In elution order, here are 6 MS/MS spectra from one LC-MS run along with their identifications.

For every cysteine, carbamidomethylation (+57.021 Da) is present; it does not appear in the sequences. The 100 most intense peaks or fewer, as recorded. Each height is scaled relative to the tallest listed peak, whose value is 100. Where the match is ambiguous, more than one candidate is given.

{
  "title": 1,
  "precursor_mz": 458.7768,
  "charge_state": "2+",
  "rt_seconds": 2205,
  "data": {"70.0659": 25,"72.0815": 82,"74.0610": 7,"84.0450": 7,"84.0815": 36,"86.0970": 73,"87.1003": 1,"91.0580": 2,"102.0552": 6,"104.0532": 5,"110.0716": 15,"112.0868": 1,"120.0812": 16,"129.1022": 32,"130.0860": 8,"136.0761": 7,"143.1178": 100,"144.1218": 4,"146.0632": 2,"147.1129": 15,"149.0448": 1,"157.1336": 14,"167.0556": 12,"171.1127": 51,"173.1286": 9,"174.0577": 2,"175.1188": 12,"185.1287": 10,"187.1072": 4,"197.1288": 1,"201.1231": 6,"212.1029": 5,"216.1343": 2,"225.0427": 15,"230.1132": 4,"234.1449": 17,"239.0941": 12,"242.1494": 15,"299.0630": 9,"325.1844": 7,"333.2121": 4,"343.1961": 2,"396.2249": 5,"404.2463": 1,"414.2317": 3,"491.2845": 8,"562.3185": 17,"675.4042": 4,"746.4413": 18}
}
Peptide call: AVALASAVSK
Probability: 99%
Alternative assignments: none
Interpreted peaks: imm. V 72.08; imm. K-NH3 84.08; imm. L/I 86.10; imm. L/I M+1 87.10; y(1)-H2O 129.10; y(1)-NH3 130.09; a(2) 143.12; a(2) M+1 144.12; y(1) 147.11; internal-AL-CO 157.13; b(2) 171.11; internal-AL 185.13; internal-VS 187.11; internal-ASA-H2O 212.10; y(2)-H2O 216.13; internal-ASA 230.11; y(2) 234.14; b(3) 242.15; y(3) 333.21; internal-ALAS 343.20; y(4) 404.25; y(5) 491.28; y(6) 562.32; y(7) 675.40; y(8) 746.44

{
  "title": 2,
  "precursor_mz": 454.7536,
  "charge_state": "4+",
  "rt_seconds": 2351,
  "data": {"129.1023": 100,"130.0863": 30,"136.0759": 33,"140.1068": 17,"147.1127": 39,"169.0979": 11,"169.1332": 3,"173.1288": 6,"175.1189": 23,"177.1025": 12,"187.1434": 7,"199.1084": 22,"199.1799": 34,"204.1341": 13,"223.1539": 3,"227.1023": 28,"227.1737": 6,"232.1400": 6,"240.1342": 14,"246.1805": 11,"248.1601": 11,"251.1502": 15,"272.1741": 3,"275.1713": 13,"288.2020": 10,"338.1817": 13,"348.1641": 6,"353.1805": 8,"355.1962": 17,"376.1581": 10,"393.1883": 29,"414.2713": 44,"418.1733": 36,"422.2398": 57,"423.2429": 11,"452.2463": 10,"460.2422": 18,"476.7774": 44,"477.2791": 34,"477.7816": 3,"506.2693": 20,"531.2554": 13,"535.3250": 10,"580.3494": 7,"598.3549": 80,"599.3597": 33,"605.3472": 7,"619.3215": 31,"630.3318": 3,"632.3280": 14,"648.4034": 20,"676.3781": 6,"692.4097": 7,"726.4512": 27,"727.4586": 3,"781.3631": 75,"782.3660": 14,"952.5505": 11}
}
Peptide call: NSLHIVAEPEKPSPAVK
Probability: 90%
Alternative assignments: none
Interpreted peaks: y(1)-H2O 129.10; y(1)-NH3 130.09; y(1) 147.11; y(2) 246.18; internal-SLH 338.18; internal-PSPA 353.18; internal-PEK 355.20; y(4) 414.27; y(9)^2 476.78; y(9)^2 M+1 477.28; y(9)^2 M+2 477.78; y(6)-H2O 580.35; y(6) 598.35; y(6) M+1 599.36; y(7) 726.45; y(7) M+1 727.46; y(9) 952.55

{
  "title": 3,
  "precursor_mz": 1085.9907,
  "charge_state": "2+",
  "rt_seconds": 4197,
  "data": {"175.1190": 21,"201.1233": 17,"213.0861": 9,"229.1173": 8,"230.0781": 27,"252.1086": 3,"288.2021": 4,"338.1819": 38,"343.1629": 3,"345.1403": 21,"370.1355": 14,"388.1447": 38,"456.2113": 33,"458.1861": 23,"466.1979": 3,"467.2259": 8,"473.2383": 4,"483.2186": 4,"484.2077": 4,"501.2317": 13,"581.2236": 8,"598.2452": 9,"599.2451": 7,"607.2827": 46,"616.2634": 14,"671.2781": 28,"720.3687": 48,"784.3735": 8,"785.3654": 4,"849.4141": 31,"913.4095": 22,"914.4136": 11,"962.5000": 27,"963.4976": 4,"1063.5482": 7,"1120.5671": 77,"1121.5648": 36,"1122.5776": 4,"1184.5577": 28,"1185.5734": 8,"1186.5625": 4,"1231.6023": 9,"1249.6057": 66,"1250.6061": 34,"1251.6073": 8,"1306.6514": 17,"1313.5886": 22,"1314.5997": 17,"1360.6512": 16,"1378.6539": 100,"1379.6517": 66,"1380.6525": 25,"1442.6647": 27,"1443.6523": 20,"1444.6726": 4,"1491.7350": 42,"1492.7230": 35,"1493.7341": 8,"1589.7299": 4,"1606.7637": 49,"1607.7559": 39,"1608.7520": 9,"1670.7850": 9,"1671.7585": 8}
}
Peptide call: GTNDLDIEEGTLEIGM[+15.9949]EYR
Probability: 99%
Alternative assignments: none
Interpreted peaks: y(1) 175.12; y(2) 338.18; internal-NDL 343.16; b(4)-H2O 370.14; b(4) 388.14; internal-NDLD 458.19; y(3) 467.23; a(5) 473.24; b(5)-H2O 483.22; b(5)-NH3 484.21; b(5) 501.23; b(6)-H2O 598.25; y(5)-CH4SO 607.28; b(6) 616.26; y(5) 671.28; y(6)-CH4SO 720.37; y(6) 784.37; y(7)-CH4SO 849.41; y(7) 913.41; y(7) M+1 914.41; y(8)-CH4SO 962.50; y(8)-CH4SO M+1 963.50; y(9)-CH4SO 1063.55; y(10)-CH4SO 1120.57; y(10)-CH4SO M+1 1121.56; y(10)-CH4SO M+2 1122.58; y(10) 1184.56; y(11)-CH4SO 1249.61; y(11)-CH4SO M+1 1250.61; y(11)-CH4SO M+2 1251.61; y(11) 1313.59; y(11) M+1 1314.60; y(12)-CH4SO 1378.65; y(12)-CH4SO M+1 1379.65; y(12)-CH4SO M+2 1380.65; y(12) 1442.66; y(13)-CH4SO 1491.74; y(14)-CH4SO 1606.76; y(14)-CH4SO M+1 1607.76; y(14)-CH4SO M+2 1608.75; y(14) 1670.79

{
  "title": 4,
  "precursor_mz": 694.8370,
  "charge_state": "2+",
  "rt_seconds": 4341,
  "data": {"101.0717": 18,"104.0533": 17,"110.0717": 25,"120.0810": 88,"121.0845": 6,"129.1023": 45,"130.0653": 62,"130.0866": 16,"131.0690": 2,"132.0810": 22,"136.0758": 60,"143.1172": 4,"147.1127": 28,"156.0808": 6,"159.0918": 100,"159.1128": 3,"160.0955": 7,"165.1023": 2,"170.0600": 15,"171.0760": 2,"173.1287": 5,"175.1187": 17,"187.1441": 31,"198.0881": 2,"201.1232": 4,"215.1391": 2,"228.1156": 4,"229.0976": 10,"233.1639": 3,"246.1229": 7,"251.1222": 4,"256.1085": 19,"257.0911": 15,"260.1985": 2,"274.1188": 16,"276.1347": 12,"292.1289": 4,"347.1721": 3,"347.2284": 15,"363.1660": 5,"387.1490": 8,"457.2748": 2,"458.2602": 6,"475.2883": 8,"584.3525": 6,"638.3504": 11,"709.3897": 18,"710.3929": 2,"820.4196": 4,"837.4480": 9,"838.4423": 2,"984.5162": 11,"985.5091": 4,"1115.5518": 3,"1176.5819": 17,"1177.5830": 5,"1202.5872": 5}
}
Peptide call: WSMFQAYQSLK
Probability: 99%
Alternative assignments: none
Interpreted peaks: imm. Q 101.07; imm. M 104.05; imm. F 120.08; imm. F M+1 121.08; y(1)-H2O 129.10; y(1)-NH3 130.09; imm. Y 136.08; y(1) 147.11; imm. W 159.09; imm. W M+1 160.10; internal-SL-CO 173.13; internal-SL 201.12; a(2) 246.12; b(2)-H2O 256.11; y(2) 260.20; b(2) 274.12; internal-FQ 276.13; internal-YQ 292.13; internal-FQA 347.17; y(3) 347.23; internal-QAY 363.17; b(3)-H2O 387.15; y(4)-H2O 457.27; y(4)-NH3 458.26; y(4) 475.29; y(5) 638.35; y(6) 709.39; y(6) M+1 710.39; y(7)-NH3 820.42; y(7) 837.45; y(8) 984.52; y(9) 1115.55; y(10) 1202.59

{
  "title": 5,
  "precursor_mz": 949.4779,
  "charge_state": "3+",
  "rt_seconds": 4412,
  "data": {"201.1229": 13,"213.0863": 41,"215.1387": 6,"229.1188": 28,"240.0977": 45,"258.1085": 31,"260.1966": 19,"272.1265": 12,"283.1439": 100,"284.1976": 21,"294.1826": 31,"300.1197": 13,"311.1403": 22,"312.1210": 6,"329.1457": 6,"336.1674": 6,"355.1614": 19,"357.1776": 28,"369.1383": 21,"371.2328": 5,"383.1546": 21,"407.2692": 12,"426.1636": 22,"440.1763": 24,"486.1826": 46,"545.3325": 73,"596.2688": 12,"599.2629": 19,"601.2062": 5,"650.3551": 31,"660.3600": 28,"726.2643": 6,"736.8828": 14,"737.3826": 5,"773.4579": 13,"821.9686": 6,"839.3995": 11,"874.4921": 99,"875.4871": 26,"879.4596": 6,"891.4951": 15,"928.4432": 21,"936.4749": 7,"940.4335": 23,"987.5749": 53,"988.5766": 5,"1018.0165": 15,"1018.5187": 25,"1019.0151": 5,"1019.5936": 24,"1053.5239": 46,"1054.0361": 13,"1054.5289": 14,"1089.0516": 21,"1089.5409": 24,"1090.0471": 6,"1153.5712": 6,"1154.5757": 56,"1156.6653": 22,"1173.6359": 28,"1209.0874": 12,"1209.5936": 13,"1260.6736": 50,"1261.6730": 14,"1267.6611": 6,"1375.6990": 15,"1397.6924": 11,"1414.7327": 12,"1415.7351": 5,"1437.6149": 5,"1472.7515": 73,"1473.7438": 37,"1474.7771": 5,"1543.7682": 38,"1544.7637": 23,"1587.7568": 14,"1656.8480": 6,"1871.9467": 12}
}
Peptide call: ALVEQEAAYNTLEEEHKQINELFK
Probability: 99%
Alternative assignments: none
Interpreted peaks: internal-EAA 272.13; b(3) 284.20; y(2) 294.18; internal-QEA 329.15; internal-VEQ 357.18; y(3) 407.27; y(5) 650.36; y(14)^2 879.46; y(7) 891.50; y(15)^2 936.47; y(16)^2 1018.02; y(16)^2 M+1 1018.52; y(16)^2 M+2 1019.02; y(8) 1019.59; y(17)^2 1053.52; y(18)^2 1089.05; y(19)^2 1153.57; y(9) 1156.67; y(20)-NH3^2 1209.09; y(20)-NH3^2 M+1 1209.59; y(10)-H2O 1267.66; y(11)-NH3 1397.69; y(11) 1414.73; y(11) M+1 1415.74; y(12) 1543.77; y(12) M+1 1544.76; y(13) 1656.85; y(15) 1871.95
Probable second peptide in the scan: FYDPDSGEITLDGVEIK, charge 2, m/z 949.46; its peaks: y(2) 260.20; b(2) 311.14; b(3) 426.16; y(5) 545.33; y(6) 660.36; y(8) 874.49; y(9) 987.57; y(11) 1173.64; y(12) 1260.67; y(13) 1375.70; y(14) 1472.75

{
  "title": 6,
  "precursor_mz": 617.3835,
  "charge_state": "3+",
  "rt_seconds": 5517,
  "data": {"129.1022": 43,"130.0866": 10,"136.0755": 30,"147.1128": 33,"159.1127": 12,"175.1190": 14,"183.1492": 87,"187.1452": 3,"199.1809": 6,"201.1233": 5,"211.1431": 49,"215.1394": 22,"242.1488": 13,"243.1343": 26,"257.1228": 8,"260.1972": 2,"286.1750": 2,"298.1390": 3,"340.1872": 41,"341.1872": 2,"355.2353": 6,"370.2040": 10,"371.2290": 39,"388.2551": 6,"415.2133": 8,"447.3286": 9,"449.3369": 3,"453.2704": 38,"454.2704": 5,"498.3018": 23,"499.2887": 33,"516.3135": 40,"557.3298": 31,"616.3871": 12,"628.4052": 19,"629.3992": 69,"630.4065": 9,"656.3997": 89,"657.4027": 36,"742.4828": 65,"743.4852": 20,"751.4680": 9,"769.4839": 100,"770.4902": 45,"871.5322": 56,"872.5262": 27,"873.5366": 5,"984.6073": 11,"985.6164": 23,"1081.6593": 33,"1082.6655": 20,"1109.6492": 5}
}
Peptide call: KIESVVLPLELLQQLK
Probability: 99%
Alternative assignments: none
Interpreted peaks: y(1)-H2O 129.10; y(1)-NH3 130.09; y(1) 147.11; internal-LP-CO 183.15; internal-LP 211.14; internal-IE-CO 215.14; internal-LQ 242.15; internal-IE 243.13; internal-QQ 257.12; y(2) 260.20; internal-SVV 286.18; internal-PLE 340.19; internal-PLE M+1 341.19; internal-LLQ 355.24; b(3) 371.23; y(3) 388.26; internal-LPLE 453.27; internal-LPLE M+1 454.27; y(4)-H2O 498.30; y(4)-NH3 499.29; y(4) 516.31; b(5) 557.33; a(6) 628.41; y(5) 629.40; y(5) M+1 630.41; b(6) 656.40; b(6) M+1 657.40; y(6) 742.48; y(6) M+1 743.49; b(7)-H2O 751.47; b(7) 769.48; b(7) M+1 770.49; y(7) 871.53; y(8) 984.61; y(9) 1081.66; y(9) M+1 1082.67

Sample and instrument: The analysed material came from Arabidopsis thaliana. The sample: strain: Col-0; material: roots; treatment: naphthyl acetic acid; dose: 5 µM; time: 3 days after treatment (17 days growth); medium: 0.3x Murashige and Skoog, 1% sucrose, liquid; extract: anti-GFP co-immunoprecipitation of crosslinked microsomes. Enzymatic digestion was performed using trypsin. Spectra from Q Exactive.